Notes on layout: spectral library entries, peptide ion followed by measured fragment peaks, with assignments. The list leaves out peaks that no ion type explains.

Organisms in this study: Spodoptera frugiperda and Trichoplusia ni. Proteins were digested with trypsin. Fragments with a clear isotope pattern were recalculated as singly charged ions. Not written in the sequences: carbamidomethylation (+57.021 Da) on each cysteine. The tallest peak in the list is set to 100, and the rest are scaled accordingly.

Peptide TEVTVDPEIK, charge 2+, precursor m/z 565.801
129.102 2 y1-H2O
130.086 1 y1-NH3
147.113 4 y1
173.129 5 int VT-CO
183.113 3 int VT-H2O
201.124 11 int VT
203.103 70 a2
213.088 3 b2-H2O
227.103 8 int PE
229.118 3 int EV
231.098 99 b2
260.197 16 y2
312.156 3 b3-H2O
316.149 3 int TVD
330.166 10 b3
340.187 9 int PEI
342.130 8 int DPE
371.230 2 y3-H2O
389.241 2 y3
413.204 7 b4-H2O
415.219 3 int VTVD
431.212 4 b4
441.198 2 int VDPE
441.751 2 y8-H2O++
455.214 2 int DPEI
468.281 2 y4-H2O
486.293 100 y4
512.269 2 b5-H2O
601.320 21 y5
700.388 26 y6
783.428 1 y7-H2O
801.436 85 y7
882.492 4 y8-H2O
900.505 89 y8
1011.531 2 y9-H2O
1029.544 4 y9
Match confidence: confident

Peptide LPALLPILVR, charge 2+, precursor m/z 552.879
141.103 5 int PA-CO
169.097 17 int PA
175.119 4 y1
183.150 11 a2
185.127 1 int AL
211.144 13 b2
227.175 2 int LL
282.182 45 b3
299.210 3 y5++
324.229 2 int LLP
367.271 17 a4
395.266 24 b4
480.351 6 a5
508.352 4 b5
580.383 2 y5-NH3
597.409 100 y5
710.493 34 y6
823.579 37 y7
894.614 57 y8
991.666 45 y9
Match confidence: confident

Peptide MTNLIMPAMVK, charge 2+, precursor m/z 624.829
130.086 7 y1-NH3
147.113 8 y1
205.102 10 a2
216.099 18 int TN
233.096 18 b2
300.136 16 int MPA
329.132 19 b3-H2O
347.139 38 b3
377.220 13 y3
545.308 100 y5
676.352 89 y6
789.439 74 y7
902.530 12 y8
1016.577 15 y9
Match confidence: confident

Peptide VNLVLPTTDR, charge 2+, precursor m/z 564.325
175.119 12 y1
185.165 5 int LV-CO
186.124 3 a2
197.092 6 b2-NH3
200.139 5 int NL-CO
213.160 7 int LV
214.119 66 b2
228.134 6 int NL
295.151 4 y5++
299.208 4 a3
309.191 1 b3-H2O
310.177 2 b3-NH3
327.203 60 b3
351.694 3 y6++
398.277 2 a4
409.245 3 b4-NH3
426.272 8 b4
440.288 6 int NLVL
492.242 1 y4
539.358 2 b5
571.286 2 y5-H2O
572.269 5 y5-NH3
589.294 100 y5
685.350 2 y6-NH3
702.379 100 y6
801.448 76 y7
914.533 46 y8
1028.575 8 y9
Match confidence: confident